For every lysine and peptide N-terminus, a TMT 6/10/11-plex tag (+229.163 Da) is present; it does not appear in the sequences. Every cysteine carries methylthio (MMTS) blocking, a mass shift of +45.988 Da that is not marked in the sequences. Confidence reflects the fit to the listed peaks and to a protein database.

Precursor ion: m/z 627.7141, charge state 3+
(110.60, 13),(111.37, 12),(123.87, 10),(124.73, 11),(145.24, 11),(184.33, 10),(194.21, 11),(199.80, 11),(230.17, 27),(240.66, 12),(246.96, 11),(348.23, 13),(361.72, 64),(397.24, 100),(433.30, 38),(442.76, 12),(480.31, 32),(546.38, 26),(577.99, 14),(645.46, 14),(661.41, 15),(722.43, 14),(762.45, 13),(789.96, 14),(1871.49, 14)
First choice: LHLEAVNITDLGK (almost certain, 99%)
PTMs: only the fixed ones
Chemical formula: C79[13C]8H147N19[15N]2O24
Calculated mass: 1880.1137 Da
Precursor mass error: +3.6 ppm
Share of listed intensity explained: 63%
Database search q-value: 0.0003
Source protein: Interleukin-1 receptor antagonist protein (IL1RN, P26890)
Organism: Oryctolagus cuniculus
Precursor neutral mass: 1880.120 Da
Order not fixed by the main ion series: L1-H2, L3-E4, V6-I8, G12-K13
Peak assignments:
230.17 → tag ion
240.66 → b(2)++
361.72 → b(4)++
397.24 → b(5)++
433.30 → y(2)
480.31 → b(2)
546.38 → y(3)
661.41 → y(4)
762.45 → y(5)

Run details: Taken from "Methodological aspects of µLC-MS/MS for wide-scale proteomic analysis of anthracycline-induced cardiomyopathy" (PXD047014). The sample analysed here came from Oryctolagus cuniculus. Recorded for this sample: strain: New Zealand White; material: left ventricular myocardium; tmt channels: daunorubicin-treated and saline control, 3 animals each. Digestion enzyme: trypsin. Instrument: Q Exactive; fragmentation: HCD.